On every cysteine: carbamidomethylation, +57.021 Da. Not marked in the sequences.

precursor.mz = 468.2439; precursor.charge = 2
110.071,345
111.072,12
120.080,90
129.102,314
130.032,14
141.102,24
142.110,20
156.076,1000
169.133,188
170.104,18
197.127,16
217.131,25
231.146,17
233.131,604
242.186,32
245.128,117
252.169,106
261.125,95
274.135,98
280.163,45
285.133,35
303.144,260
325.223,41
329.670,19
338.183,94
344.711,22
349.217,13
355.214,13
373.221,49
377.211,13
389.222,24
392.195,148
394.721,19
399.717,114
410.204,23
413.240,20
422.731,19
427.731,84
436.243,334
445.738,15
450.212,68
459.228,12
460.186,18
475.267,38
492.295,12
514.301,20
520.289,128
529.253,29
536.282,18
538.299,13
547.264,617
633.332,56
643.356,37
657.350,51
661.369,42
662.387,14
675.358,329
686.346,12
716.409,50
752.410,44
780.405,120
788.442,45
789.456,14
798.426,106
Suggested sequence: M[+15.9949]IKPFFH
P(correct): 99%
PTMs: oxidation on M1
Molecular formula: C46H66N10O9S
Theoretical neutral mass: 934.4735 Da
Precursor mass error: -0.3 ppm
Backbone bonds with an ion: 6 of 6
Protein: Thioredoxin (TXN, P10599)
Species: Homo sapiens
Residues whose order the peaks leave open: none
Peak labels:
156.076: y_1
303.144: y_2
450.212: y_3
547.264: y_4
274.135: y_4^2+
675.358: y_5
338.183: y_5^2+
788.442: y_6
394.721: y_6^2+
261.125: b_2
389.222: b_3
780.405: b_6
285.133: y_2-H2O
529.253: y_4-H2O
329.670: y_5-NH3^2+
197.127: b_2-CH4SO
325.223: b_3-CH4SO
716.409: b_6-CH4SO
233.131: a_2
752.410: a_6
436.243: parent-CH4SO^2+
217.131: internal PF-CO
242.186: internal IK
245.128: internal PF
373.221: internal KPF
392.195: internal PFF
520.289: internal KPFF
110.071: immonium H
120.080: immonium F

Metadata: The sample derives from Homo sapiens. Tandem mass spectra were obtained by HCD.